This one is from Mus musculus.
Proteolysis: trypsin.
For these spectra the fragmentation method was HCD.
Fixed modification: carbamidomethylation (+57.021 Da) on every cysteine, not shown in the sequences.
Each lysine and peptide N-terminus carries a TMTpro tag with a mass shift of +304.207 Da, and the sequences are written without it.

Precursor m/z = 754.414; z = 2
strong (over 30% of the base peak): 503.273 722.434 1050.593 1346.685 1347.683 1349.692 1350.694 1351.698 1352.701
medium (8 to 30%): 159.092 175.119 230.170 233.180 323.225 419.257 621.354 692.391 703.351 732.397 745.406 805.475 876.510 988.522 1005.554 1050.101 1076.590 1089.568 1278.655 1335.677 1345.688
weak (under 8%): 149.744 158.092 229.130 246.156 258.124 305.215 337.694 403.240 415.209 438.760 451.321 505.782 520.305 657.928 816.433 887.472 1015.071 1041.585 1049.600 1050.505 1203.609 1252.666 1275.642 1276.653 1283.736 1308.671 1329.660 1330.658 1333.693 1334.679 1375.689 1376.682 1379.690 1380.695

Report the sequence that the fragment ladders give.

A precursor at m/z 754.414 with charge 2+ means a neutral mass of 1506.813 Da.

y series, read from the C-terminus, starting from water plus a proton (19.018):
y1 175.119: +156.101 = R
y2 246.156: +71.037 = A
y4 503.273: +257.117 = tentatively A + W, or E + Q, order unknown
y6 703.351: +200.078 = tentatively A + E, order unknown
y7 816.433: +113.082 = L/I
y8 887.472: +71.039 = A
y9 988.522: +101.050 = T
y10 1089.568: +101.046 = T
Whole peptide (MH+) minus the last y ion: 418.25 = N with the terminal +304.21

Series: b; read from: N-terminus; start: a proton (1.007):
b1 419.257: +418.250 = N with the terminal +304.21
b2 520.305: +101.048 = T
b3 621.354: +101.049 = T
b4 692.391: +71.037 = A
b5 805.475: +113.084 = L/I
b6 876.510: +71.035 = A
b7 1005.554: +129.044 = E
b8 1076.590: +71.036 = A
How far from the last b ion to MH+ minus water? 413.22 = an unread stretch

From b 1076.590, y 246.156 and the neutral mass: 186.08 = W

For the matched peptide, NTTAIAEAWAR, the calculated mass is 1506.812 Da. These steps cannot tell L from I.

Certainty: confident
Peaks accounted for: 175.119 -> y1, 246.156 -> y2, 503.273 -> y4, 703.351 -> y6, 816.433 -> y7, 887.472 -> y8, 988.522 -> y9, 1089.568 -> y10, 419.257 -> b1, 520.305 -> b2, 621.354 -> b3, 692.391 -> b4, 805.475 -> b5, 876.510 -> b6, 1005.554 -> b7, 1076.590 -> b8, 158.092 -> y1-NH3, 229.130 -> y2-NH3, 415.209 -> y3-NH3, 745.406 -> precursor-H2O(2+), 159.092 -> imm W, 305.215 -> tag ion